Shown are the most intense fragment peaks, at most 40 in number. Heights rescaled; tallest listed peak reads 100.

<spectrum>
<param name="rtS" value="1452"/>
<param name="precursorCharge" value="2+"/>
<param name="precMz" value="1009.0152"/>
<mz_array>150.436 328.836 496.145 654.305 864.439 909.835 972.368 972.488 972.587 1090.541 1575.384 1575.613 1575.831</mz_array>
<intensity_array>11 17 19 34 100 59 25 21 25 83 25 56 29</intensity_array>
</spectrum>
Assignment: VTLVTANNNPEPIYDQTK (confidence 0.60); anything else (confidence 0.40)
Observed mass: 2016.016 Da
Peak annotations: 864.44 is y7, 1090.54 is y9, 654.31 is y5

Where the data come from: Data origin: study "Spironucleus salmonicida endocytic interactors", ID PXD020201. The sample was taken from Spironucleus salmonicida. The sample was digested using trypsin. These spectra were measured on Orbitrap Fusion Lumos.